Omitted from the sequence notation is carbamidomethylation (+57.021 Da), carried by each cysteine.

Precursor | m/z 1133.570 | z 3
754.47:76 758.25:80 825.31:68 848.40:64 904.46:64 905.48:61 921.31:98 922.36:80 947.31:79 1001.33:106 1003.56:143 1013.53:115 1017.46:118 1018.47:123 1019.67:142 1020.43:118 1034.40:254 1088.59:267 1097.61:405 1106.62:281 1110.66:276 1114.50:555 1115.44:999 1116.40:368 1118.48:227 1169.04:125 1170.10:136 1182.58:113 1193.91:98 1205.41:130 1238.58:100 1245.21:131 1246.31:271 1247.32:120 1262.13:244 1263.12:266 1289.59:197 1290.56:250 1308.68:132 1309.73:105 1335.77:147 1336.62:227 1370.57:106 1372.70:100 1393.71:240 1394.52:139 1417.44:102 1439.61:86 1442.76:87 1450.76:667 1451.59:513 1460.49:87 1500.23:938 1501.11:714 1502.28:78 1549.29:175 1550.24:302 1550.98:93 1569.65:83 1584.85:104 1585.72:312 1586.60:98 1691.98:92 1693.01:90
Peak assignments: y6 = 758.25 | y7 = 921.31 | y8 = 1034.40 | y25 3+ = 1001.33 | y26 2+ = 1550.98 | b12 = 1372.70 | y7-NH3 = 904.46 | y8-NH3 = 1017.46 | b18-H2O 2+ = 1003.56
Rank 1: LNAVVNDFWAEISESVDK[+6.0201]IEVLYEDEGFR[+6.0201] [good, 85%]
Calculated mass: 3397.6757 Da
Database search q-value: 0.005
Protein: 26S proteasome non-ATPase regulatory subunit 1 (PSMD1, Q99460)
Residues: 27-55
Taxon: Homo sapiens

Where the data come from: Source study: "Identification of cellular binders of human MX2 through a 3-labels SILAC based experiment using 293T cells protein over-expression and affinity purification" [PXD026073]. The biological material was derived from Homo sapiens. Sample details: strain: 293T; material: cell lysate; extract: streptavidin affinity purification. Protease for the digest: trypsin. Data were collected on LTQ Orbitrap Velos. Fragments were measured at unit resolution, so match them within 0.5 m/z.